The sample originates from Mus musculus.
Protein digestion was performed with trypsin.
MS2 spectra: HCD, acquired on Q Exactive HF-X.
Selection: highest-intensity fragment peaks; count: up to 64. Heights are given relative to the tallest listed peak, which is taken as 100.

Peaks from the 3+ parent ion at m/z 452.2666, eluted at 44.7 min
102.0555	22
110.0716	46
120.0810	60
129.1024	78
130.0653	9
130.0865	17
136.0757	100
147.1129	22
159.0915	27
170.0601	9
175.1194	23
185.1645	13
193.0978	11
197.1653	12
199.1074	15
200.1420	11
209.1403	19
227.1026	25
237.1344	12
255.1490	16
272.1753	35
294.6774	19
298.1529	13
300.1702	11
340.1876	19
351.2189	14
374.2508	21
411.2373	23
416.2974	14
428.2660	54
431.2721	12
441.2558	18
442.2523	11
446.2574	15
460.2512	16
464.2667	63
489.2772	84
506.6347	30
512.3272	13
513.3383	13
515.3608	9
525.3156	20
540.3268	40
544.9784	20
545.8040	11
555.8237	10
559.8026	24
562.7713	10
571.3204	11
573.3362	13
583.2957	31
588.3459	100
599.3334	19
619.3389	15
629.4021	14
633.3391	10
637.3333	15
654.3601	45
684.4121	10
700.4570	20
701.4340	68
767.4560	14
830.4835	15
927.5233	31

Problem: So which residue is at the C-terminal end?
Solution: Lysine, i.e. K.

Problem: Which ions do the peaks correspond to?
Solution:
imm. E: 102.0555
y1-18: 129.1024
y1-17: 130.0865
y1: 147.1129
imm. W: 159.0915
internal-PE-28: 199.1074
internal-PE: 227.1026
internal-WL-28: 272.1753
y5(2+): 294.6774
b2-17: 298.1529
internal-WL: 300.1702
internal-LPE: 340.1876
y6(2+): 351.2189
y3: 374.2508
b3-17: 411.2373
b3: 428.2660
p-18(3+): 446.2574
y8(2+): 464.2667
y4: 489.2772
b4: 525.3156
y5-17: 571.3204
y5: 588.3459
b5-17: 637.3333
b5: 654.3601
y6: 701.4340
y8: 927.5233

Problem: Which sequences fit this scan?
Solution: KWLPELVDRAK
Assignment confidence: 99%

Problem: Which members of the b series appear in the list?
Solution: b3, b4 and b5.

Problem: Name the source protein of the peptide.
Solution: Methylmalonate-semialdehyde/malonate-semialdehyde dehydrogenase [acylating], mitochondrial (Aldh6a1, Q9EQ20), residues 331 to 341.

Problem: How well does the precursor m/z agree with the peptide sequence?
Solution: theoretical_mz=452.2662; error=+0.8 ppm.